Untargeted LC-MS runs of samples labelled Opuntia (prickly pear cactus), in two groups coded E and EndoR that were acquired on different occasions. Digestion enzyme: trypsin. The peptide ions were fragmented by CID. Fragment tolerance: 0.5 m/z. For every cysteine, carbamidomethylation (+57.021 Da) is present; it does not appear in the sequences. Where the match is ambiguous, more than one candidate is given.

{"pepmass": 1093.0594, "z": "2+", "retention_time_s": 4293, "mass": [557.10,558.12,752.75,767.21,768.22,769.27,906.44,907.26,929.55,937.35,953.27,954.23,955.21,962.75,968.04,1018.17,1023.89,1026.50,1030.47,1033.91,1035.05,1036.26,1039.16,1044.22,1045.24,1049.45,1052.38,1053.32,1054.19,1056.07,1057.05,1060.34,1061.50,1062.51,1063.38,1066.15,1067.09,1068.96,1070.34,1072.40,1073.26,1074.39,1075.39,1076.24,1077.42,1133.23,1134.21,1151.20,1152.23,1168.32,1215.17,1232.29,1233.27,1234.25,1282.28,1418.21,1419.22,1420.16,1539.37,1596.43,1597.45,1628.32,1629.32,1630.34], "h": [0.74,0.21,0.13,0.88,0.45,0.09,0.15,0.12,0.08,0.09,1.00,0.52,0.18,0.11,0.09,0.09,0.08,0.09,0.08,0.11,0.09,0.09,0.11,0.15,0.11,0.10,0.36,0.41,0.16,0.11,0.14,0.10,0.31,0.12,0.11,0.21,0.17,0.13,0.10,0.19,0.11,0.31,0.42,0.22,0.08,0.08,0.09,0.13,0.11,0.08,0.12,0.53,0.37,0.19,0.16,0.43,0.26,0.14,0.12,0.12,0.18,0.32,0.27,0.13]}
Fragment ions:
y6	557.10
y8 +PI	767.21
y9 +W	953.27
y10 +V	1052.38
y17^2	906.44
y18^2 +I	962.75
b10	1133.23
b11 +V	1232.29
y6+i	558.12
y8+i	768.22
y9+i	954.23
b11+i	1233.27
First choice: MEISQGPYQVVWPIPAGANK [high]
Formula: C100H153N25O28S; Theoretical neutral mass: 2184.1038 Da; Explained intensity: 40%; Measured neutral mass: 2184.104 Da; Residues whose order the peaks leave open: M1-E2, S4-V10, P13-I14, P15-K20